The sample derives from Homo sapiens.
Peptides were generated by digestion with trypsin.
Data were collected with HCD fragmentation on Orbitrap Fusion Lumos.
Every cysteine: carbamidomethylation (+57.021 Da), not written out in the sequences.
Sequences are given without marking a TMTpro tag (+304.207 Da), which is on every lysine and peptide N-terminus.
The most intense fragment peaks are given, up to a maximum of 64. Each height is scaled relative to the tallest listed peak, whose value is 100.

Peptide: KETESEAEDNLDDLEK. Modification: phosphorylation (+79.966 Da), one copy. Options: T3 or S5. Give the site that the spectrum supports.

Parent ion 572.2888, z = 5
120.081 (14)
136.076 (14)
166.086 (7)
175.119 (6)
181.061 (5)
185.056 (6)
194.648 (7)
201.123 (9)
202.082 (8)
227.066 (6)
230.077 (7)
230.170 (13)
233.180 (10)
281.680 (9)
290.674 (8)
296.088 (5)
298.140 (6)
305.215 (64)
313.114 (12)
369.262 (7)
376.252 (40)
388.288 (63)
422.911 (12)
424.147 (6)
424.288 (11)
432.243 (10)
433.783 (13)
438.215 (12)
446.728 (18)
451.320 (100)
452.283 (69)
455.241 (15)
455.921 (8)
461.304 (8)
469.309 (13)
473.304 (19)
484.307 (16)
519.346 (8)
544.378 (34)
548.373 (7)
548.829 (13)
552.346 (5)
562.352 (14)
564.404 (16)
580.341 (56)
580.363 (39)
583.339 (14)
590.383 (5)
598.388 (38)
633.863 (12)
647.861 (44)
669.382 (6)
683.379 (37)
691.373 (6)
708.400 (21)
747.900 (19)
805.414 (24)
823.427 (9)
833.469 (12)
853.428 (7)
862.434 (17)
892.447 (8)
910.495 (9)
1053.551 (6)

The ions b3^2 at 484.307 and b4^2 at 548.829 fit S5 and not T3. The peptide is KETES(+79.97)EAEDNLDDLEK, with the modification on S5.

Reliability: almost certain, 99%
Marked peaks:
281.680 y2-H2O^2
305.215 cleaved tag
369.262 b1^2
433.783 b2^2
451.320 y1
484.307 b3^2
548.829 b4^2
562.352 y2-H2O
580.363 y2
583.339 b5-H3PO4^2
647.861 b6-H3PO4^2
683.379 b7-H3PO4^2
747.900 b8-H3PO4^2
805.414 b9-H3PO4^2
862.434 b10-H3PO4^2